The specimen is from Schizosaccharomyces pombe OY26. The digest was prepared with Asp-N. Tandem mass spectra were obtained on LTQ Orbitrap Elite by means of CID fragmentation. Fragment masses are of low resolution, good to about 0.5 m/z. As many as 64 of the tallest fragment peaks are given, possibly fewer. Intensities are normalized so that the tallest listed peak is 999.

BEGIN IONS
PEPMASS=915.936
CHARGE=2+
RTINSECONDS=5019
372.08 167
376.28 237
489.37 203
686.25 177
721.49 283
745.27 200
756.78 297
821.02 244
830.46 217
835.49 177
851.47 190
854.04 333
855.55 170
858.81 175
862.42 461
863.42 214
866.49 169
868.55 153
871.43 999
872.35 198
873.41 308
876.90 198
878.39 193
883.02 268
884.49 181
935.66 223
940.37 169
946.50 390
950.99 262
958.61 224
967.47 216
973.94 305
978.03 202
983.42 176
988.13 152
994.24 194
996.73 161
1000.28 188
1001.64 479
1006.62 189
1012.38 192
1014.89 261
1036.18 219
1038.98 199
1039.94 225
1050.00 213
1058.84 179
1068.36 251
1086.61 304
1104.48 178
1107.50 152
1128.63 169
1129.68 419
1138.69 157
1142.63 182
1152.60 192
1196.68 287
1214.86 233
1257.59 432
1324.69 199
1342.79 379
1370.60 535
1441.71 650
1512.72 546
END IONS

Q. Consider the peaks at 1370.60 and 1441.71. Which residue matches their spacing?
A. The interval measures 71.11 and matches alanine (A), residue mass 71.04.

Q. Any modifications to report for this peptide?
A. No, none.

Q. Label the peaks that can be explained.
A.
376.28: b3
489.37: b4
745.27: b6
830.46: y8
855.55: b7-H2O
873.41: b7
958.61: y9
983.42: b8-H2O
1001.64: b8
1086.61: y10
1129.68: b9
1196.68: y11-H2O
1214.86: y11
1257.59: b10
1324.69: y12-H2O
1342.79: y12
1370.60: b11
1441.71: b12
1512.72: b13

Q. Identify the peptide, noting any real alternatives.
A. DEMIQQQQQQLAAQTA
P(correct): 99%

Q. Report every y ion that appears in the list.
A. y8, y9, y10, y11 and y12.

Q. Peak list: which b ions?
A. b3, b4, b6, b7, b8, b9, b10, b11, b12 and b13.

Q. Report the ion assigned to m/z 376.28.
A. m/z 376.28: b3, the first 3 residues (DEM), charge 1+.

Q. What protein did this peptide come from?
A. Probable mitochondrial import receptor subunit tom40 (tom40, O13656), residues 329 to 344.